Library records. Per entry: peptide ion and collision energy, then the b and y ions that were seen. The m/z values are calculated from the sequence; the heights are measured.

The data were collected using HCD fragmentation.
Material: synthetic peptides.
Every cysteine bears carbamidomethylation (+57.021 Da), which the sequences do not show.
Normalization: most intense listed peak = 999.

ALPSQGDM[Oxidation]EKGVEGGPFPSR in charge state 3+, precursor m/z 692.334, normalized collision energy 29
175.119	62	y1
185.128	189	b2
302.166	70	y5(2+)
359.204	176	y3
423.709	37	y8(2+)
603.325	122	y5
660.346	107	y6
703.840	123	y13(2+)
717.368	276	y7
789.865	381	y15(2+)
846.410	251	y8
853.894	252	y16(2+)
897.410	491	y17(2+)
945.479	43	y9
945.936	999	y18(2+)
1002.500	147	y10

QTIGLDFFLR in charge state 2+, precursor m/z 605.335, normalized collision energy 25
175.119	106	y1
230.114	264	b2
288.203	84	y2
343.198	66	b3
400.219	29	b4
405.729	17	y6(2+)
434.240	20	y7(2+)
435.271	146	y3
490.782	205	y8(2+)
513.303	14	b5
541.306	8	y9(2+)
582.340	326	y4
628.330	13	b6
697.367	925	y5
810.451	193	y6
867.472	999	y7
980.556	514	y8
1081.604	62	y9

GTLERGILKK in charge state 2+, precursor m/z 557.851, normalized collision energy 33
147.113	544	y1
159.076	59	b2
275.208	275	y2
388.292	68	y3
478.816	43	y8(2+)
529.340	22	y9(2+)
614.326	56	b6
714.498	34	y6
727.410	473	b7
840.494	999	b8
843.541	48	y7
956.625	47	y8
968.589	918	b9

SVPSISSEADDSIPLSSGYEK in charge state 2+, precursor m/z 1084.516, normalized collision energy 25
147.113	14	y1
187.108	15	b2
276.155	15	y2
284.160	6	b3
371.193	8	b4
439.219	6	y3
484.277	14	b5
496.240	41	y4
571.309	7	b6
583.272	80	y5
670.304	91	y6
783.388	18	y7
858.420	8	b9
880.441	737	y8
899.423	7	y17(2+)
973.447	28	b10
991.465	999	y19(2+)
993.525	37	y9
1080.557	49	y10
1088.474	6	b11
1175.506	17	b12
1195.584	40	y11
1288.590	41	b13
1310.611	84	y12
1381.648	98	y13
1498.727	9	b15
1510.691	33	y14
1585.759	6	b16
1597.723	62	y15
1684.755	122	y16
1797.839	9	y17
1884.871	7	y18
1981.924	9	y19